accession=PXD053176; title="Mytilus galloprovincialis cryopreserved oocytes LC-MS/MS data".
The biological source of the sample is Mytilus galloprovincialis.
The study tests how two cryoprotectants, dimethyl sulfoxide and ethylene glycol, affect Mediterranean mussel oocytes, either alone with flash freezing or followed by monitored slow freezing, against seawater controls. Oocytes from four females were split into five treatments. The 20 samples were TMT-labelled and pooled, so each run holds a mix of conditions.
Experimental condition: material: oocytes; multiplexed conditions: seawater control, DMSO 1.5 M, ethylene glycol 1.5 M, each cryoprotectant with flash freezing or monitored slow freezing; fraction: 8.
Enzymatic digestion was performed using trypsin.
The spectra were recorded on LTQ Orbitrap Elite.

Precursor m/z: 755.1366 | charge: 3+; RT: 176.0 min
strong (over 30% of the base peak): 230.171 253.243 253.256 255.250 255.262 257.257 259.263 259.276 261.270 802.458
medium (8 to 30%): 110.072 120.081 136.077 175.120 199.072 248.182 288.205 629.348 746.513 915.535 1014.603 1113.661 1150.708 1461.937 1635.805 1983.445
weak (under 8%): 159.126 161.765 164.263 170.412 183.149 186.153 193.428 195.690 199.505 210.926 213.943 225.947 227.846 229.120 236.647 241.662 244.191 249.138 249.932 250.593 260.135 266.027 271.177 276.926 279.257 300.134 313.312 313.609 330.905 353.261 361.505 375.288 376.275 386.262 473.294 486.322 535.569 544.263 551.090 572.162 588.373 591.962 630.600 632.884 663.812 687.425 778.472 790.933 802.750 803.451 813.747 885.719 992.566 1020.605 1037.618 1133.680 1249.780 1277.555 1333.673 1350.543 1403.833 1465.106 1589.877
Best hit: (+42.01)-SSLK(+229.16)DIVVLYQTLK(+229.16)R
Posterior probability: 98%
Close rivals: -
Modified residues: acetylation on the N-terminus, a TMT 6/10/11-plex tag on K4 and a TMT 6/10/11-plex tag on K14
Formula: C98[13C]8H181N23[15N]2O28
Mass error: +7.2 ppm
Matched intensity: 23%
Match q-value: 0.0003
Source protein: 26S proteasome non-ATPase regulatory subunit 8 (MGAL_10B056251, A0A8B6CYZ6)
Protein positions: 2-16
Taxon: Mytilus galloprovincialis
Measured neutral mass: 2262.388 Da
Order taken from the database: S1-K4, Y10-Q11, T12-K14
Fragment ions: {"immonium Y": 136.077, "y1": 175.120, "b2-H2O": 199.072, "tag ion": 230.171, "b4": 687.425, "y4": 746.513, "b5": 802.458, "b6": 915.535, "b7": 1014.603, "y6-NH3": 1020.605, "y6": 1037.618, "b8": 1113.661, "y7-NH3": 1133.680, "y7": 1150.708, "y8": 1249.780, "y10": 1461.937}